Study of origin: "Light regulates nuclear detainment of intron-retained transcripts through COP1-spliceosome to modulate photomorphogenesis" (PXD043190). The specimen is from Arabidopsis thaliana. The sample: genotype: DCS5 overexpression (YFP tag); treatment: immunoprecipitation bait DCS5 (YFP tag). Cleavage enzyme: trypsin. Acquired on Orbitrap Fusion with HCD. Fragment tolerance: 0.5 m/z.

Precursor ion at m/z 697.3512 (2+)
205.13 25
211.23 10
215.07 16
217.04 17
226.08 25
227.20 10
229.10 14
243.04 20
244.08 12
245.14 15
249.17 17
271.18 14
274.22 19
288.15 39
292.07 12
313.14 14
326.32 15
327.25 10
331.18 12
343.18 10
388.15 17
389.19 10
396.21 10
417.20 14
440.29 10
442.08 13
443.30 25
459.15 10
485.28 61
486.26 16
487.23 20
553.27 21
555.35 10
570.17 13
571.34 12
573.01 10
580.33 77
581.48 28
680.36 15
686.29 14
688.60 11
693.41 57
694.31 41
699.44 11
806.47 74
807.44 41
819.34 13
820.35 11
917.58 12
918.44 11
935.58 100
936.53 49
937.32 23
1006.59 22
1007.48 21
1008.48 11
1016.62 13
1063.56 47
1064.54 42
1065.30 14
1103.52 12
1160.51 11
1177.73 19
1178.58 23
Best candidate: DTNGAELLYEIR, probability 99%
Calculated monoisotopic mass: 1392.6885 Da | Cleavages seen: 9 of 11 | Neutral mass: 1392.688 Da | Order not fixed by the main ion series: D1-T2, I11-R12
Peaks accounted for: b2 (217.04), y2-NH3 (271.18), y2 (288.15), b3-H2O (313.14), b3 (331.18), b4 (388.15), y3 (417.20), b5-NH3 (442.08), b5 (459.15), b6-H2O (570.17), y4 (580.33), y4 iso1 (581.48), precursor-H2O 2+ (688.60), y5 (693.41), y6 (806.47), y6 iso1 (807.44), y7 (935.58), y7 iso1 (936.53), y8 (1006.59), y9 (1063.56), y10 (1177.73)